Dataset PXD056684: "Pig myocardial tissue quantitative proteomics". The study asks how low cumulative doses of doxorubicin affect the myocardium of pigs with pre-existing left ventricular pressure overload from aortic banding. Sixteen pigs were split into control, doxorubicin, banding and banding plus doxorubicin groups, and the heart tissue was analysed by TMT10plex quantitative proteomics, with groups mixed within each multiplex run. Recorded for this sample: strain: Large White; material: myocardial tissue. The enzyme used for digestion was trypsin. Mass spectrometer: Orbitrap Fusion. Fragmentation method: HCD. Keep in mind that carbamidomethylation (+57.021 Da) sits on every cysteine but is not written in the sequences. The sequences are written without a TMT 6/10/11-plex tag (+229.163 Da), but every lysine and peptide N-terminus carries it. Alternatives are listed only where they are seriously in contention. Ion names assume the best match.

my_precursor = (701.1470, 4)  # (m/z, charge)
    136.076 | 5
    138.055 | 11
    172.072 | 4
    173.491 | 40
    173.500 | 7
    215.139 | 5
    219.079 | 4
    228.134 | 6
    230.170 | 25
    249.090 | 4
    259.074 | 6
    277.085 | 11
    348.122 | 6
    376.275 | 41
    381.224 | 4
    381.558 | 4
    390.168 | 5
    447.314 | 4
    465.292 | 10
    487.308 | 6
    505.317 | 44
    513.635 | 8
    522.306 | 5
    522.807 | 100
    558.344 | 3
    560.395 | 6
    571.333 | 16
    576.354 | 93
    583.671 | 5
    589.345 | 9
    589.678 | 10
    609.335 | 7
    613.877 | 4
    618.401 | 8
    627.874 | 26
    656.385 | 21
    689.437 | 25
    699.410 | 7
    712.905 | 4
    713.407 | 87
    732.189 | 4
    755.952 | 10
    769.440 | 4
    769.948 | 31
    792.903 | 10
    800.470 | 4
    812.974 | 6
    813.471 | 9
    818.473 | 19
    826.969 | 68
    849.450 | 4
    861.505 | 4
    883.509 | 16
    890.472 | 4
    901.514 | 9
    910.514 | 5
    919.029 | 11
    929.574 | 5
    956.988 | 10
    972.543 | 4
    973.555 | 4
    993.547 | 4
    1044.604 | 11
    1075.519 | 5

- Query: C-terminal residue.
  Lysine, K.

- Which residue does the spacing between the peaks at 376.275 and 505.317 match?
  Difference 129.042, in line with glutamate (E) (residue mass 129.043).

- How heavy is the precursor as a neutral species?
  Using (m/z − 1.00728) × 4, the mass is 2800.559 Da.

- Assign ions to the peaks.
  172.07 (int(GN)), 219.08 (int(AM[Oxidation])), 228.13 (int(NI)), 230.17 (whole tag), 249.09 (int(M[Oxidation]E-CO)), 259.07 (int(M[Oxidation]E-H2O)), 277.09 (int(M[Oxidation]E)), 348.12 (int(AM[Oxidation]E)), 376.28 (y1), 390.17 (int(M[Oxidation]EI)), 465.29 (b4^2), 487.31 (y2-H2O), 505.32 (y2), 522.81 (b5^2), 558.34 (y3-H2O), 571.33 (b6^2), 576.35 (y3), 609.34 (int(PIGNIN)), 627.87 (b7^2), 656.39 (b8^2), 689.44 (y4), 713.41 (b9^2), 769.95 (b10^2), 800.47 (y5-H2O), 818.47 (y5), 826.97 (b11^2), 883.51 (b12^2), 901.51 (y6-CH4SO), 910.51 (b13-NH3^2), 919.03 (b13^2), 929.57 (b4), 1044.60 (b5)

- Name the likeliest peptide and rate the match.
  LNKDDPIGNINLAM[Oxidation]EIAEK
How sure: almost certain